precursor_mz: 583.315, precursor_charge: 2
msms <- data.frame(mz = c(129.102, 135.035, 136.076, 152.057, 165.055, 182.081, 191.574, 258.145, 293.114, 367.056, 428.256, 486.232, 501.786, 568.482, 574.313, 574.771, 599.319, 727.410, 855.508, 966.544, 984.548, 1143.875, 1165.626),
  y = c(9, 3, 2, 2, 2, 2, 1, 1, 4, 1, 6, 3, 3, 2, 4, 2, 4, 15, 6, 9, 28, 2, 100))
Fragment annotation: {"y(1)+ +Y": 182.081, "b(4)+": 486.232, "b(5)+ +L": 599.319, "b(6)+ +K": 727.410, "b(7)+ +K": 855.508, "b(7)++": 428.256, "b(8)+ +E": 984.548, "y(2)-H2O+": 293.114, "b(8)-H2O+": 966.544, "parent-H2O++": 574.313, "parent+": 1165.626, "Imm-Y": 136.076}
Possible peptides:
1. REAELKKEY	99%
Elemental formula: C51H84N14O17
Bond coverage: 5 of 8
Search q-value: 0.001
Protein: C-Jun-amino-terminal kinase-interacting protein 4 (SPAG9, O60271)
Residues: 148-156
Order not shown by the fragments: R1-E4

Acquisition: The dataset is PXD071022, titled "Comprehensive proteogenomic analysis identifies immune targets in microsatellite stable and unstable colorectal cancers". Species: Homo sapiens. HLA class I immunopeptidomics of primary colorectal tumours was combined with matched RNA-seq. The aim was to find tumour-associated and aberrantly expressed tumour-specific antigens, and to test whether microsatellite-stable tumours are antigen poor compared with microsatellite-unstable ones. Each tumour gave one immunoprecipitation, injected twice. Sample details: material: primary tumor tissue (sigmoid colon); clinical group: colon adenocarcinoma; extract: HLA class I peptides (W6/32 immunoprecipitation). The peptides under study were measured in the absence of a protease digestion step. Instrument | Orbitrap Ascend.